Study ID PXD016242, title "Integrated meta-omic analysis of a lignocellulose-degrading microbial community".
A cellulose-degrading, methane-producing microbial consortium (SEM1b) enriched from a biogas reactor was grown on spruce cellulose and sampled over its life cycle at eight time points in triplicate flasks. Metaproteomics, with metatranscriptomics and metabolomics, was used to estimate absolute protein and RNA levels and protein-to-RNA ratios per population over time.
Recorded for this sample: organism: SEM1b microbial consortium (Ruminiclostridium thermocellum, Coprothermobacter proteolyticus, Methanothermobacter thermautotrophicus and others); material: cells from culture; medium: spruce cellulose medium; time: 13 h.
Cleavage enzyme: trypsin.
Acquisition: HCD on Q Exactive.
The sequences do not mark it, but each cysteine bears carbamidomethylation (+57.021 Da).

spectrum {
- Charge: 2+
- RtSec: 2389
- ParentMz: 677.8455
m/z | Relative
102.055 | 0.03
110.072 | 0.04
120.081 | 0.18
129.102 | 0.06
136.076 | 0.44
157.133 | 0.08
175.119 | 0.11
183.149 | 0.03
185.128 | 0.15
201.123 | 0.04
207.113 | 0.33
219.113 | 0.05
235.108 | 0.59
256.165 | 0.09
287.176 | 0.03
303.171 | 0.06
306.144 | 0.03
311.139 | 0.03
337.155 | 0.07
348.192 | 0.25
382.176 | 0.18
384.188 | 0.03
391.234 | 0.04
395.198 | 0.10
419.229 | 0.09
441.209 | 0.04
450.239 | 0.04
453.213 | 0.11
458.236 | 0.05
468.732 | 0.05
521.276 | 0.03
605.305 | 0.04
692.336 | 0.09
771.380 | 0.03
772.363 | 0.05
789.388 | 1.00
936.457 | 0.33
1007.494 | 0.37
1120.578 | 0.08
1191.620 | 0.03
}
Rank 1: YALAFPSFGPER - secure, 99%
Modified residues: none
Chemical formula: C65H91N15O17
Monoisotopic mass: 1353.6717 Da
Mass error: +3.5 ppm
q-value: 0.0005
From protein: Pyruvate/ketoisovalerate oxidoreductase, gamma subunit (Cthe_2794, A3DJ64)
Residues whose order the peaks leave open: G9-E11
Identified fragments:
102.055: imm(E)
120.081: imm(F)
136.076: imm(Y)
157.133: AL-CO internal
175.119: y1
185.128: AL internal
207.113: a2
219.113: AF internal
235.108: b2
256.165: ALA internal
348.192: b3
384.188: y3-NH3
391.234: a4
395.198: y7²⁺
419.229: b4
441.209: y4-NH3
458.236: y4
468.732: y8²⁺
605.305: y5
692.336: y6
771.380: y7-H2O
772.363: y7-NH3
789.388: y7
936.457: y8
1007.494: y9
1120.578: y10
1191.620: y11